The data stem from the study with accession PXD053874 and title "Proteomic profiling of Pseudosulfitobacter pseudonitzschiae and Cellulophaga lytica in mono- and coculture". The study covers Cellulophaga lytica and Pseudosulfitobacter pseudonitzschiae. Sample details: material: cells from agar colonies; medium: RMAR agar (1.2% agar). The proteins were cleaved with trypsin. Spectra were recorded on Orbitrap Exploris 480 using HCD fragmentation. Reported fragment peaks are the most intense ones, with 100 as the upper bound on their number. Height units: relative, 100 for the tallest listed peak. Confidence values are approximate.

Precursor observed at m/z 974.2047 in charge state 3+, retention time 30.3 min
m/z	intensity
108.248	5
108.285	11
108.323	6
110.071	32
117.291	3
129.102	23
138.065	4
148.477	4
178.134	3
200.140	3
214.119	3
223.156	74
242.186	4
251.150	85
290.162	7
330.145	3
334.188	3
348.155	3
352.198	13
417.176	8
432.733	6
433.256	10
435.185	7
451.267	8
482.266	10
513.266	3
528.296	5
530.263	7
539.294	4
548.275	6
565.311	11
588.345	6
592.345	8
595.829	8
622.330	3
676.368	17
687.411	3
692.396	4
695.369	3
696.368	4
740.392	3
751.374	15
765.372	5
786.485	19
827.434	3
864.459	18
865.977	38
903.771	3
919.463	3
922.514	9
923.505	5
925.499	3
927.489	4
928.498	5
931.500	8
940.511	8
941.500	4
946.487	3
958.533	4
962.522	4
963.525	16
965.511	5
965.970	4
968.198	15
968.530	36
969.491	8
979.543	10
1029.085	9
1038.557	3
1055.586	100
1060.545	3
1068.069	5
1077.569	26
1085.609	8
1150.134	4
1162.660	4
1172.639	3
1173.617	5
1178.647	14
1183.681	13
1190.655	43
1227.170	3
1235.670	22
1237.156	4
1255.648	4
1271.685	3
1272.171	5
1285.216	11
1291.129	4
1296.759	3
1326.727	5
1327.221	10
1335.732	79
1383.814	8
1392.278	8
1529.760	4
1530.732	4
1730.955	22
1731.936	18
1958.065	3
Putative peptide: HITVNGELVNIPSYSLKPGDVVGVREK (99%)
PTMs: none; Chemical formula: C130H214N36O40; Precursor mass error: +3.6 ppm; Explained intensity: 84%; Backbone bonds with an ion: 19 of 26; Protein: Small ribosomal subunit protein uS4 (rpsD, F0RF17); Location: 119-145; Precursor neutral mass: 2919.592 Da; Order taken from the database: P12-Y14, G19-D20, G23-K27
Fragment annotation: imm H at 110.071, y1-H2O at 129.102, int(VN) at 214.119, a2 at 223.156, int(LK) at 242.186, b2 at 251.150, int(PSY-H2O) at 330.145, b3-H2O at 334.188, int(PSY) at 348.155, b3 at 352.198, b8²⁺ at 432.733, b4-H2O at 433.256, int(PSYS) at 435.185, b4 at 451.267, b9²⁺ at 482.266, y10²⁺ at 528.296, b10²⁺ at 539.294, int(PSYSL) at 548.275, b5 at 565.311, y5 at 588.345, y11²⁺ at 592.345, b11²⁺ at 595.829, b6 at 622.330, int(PSYSLK) at 676.368, y6 at 687.411, y13²⁺ at 692.396, b7 at 751.374, y7 at 786.485, b8 at 864.459, y16²⁺ at 865.977, y17²⁺ at 922.514, y9-H2O at 940.511, y9-NH3 at 941.500, y9 at 958.533, b9 at 963.525, precursor-H2O³⁺ at 968.198, precursor-NH3³⁺ at 968.530, y18²⁺ at 979.543, y19²⁺ at 1029.085, y10-NH3 at 1038.557, y10 at 1055.586, b10-NH3 at 1060.545, b20²⁺ at 1068.069, b10 at 1077.569, y20²⁺ at 1085.609, y21²⁺ at 1150.134, a11 at 1162.660, b11-H2O at 1172.639, b11-NH3 at 1173.617, y22²⁺ at 1178.647, y11 at 1183.681, b11 at 1190.655, y23-NH3²⁺ at 1227.170, y23²⁺ at 1235.670, y24²⁺ at 1285.216, y12 at 1296.759, y25-H2O²⁺ at 1326.727, y25-NH3²⁺ at 1327.221, y25²⁺ at 1335.732, y13 at 1383.814, y26²⁺ at 1392.278, y16 at 1730.955, y18 at 1958.065